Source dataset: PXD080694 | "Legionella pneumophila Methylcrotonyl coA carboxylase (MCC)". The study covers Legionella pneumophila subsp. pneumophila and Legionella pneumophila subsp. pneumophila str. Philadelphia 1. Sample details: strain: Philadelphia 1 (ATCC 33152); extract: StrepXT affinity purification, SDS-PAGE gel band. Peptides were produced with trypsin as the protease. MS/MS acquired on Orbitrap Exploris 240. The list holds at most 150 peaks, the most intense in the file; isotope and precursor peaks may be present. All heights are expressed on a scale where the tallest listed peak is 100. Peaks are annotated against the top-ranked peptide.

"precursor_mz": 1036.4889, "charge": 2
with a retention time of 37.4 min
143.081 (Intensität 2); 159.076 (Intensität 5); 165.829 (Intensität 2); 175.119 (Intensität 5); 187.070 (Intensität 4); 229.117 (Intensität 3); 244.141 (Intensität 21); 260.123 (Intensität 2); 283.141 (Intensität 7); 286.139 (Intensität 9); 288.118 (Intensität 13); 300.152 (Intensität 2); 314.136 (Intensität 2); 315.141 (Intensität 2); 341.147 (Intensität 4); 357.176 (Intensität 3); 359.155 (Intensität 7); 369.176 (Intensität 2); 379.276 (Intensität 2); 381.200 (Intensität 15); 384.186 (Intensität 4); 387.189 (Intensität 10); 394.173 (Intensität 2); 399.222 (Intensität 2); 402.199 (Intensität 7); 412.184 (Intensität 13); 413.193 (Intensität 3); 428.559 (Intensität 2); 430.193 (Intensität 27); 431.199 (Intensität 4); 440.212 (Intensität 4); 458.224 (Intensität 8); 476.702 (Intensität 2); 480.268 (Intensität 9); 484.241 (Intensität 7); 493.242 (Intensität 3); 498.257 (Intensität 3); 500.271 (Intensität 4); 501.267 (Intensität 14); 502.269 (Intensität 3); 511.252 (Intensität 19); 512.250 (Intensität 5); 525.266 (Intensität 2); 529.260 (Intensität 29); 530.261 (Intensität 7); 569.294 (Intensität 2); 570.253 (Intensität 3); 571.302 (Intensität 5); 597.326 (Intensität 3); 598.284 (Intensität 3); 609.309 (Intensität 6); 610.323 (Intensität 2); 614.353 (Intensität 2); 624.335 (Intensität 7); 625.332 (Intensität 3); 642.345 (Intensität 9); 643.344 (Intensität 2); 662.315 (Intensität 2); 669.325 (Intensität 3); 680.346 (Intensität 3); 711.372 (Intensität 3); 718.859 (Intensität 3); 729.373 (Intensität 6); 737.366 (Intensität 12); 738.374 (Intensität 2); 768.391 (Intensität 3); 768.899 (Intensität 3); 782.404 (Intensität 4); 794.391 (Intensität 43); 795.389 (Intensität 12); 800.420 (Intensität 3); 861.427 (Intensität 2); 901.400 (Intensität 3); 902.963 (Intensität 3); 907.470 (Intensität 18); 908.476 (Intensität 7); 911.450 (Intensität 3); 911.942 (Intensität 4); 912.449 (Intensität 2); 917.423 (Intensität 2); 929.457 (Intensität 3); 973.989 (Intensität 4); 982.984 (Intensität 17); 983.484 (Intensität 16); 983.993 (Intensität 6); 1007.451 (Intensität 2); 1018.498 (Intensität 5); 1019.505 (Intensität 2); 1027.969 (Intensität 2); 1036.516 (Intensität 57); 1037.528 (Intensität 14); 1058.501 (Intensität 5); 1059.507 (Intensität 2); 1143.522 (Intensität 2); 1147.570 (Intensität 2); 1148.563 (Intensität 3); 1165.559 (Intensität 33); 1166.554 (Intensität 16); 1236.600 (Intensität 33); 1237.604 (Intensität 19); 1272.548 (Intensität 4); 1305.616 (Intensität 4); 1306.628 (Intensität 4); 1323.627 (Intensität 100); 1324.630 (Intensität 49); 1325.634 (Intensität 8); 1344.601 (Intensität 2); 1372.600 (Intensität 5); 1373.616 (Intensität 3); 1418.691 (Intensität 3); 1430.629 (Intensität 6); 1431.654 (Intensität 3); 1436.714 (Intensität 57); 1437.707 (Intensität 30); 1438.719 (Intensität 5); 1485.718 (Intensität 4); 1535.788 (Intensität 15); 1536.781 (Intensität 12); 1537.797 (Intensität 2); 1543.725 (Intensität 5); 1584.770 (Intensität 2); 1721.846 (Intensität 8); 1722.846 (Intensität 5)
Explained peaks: 143.081: b2; 175.119: y1; 283.141: b4-H2O; 286.139: int GEV; 288.118: int TGE; 357.176: int ELGG; 359.155: int ATGE; 387.189: int TGEV; 399.222: int GEVI; 402.199: a5; 412.184: b5-H2O; 430.193: b5; 431.199: b5 iso1; 501.267: a6; 502.269: a6 iso1; 511.252: b6-H2O; 529.260: b6; 530.261: b6 iso1; 570.253: y4-NH3; 614.353: a7; 624.335: b7-H2O; 642.345: b7; 643.344: b7 iso1; 711.372: b8-H2O; 729.373: b8; 782.404: b9-H2O; 800.420: b9; 901.400: y8; 911.450: b10-H2O; 912.449: b10-H2O iso1; 929.457: b10; 1027.969: precursor-NH3++; 1058.501: b11; 1059.507: b11 iso1; 1143.522: y10; 1272.548: y11; 1430.629: y13; 1485.718: b16; 1543.725: y14; 1584.770: b17
First choice: AATGEVISAEELGGAEVH[Oxidation]C[Carbamidomethyl]R
Conf.: moderate
Measured neutral mass: 2070.963 Da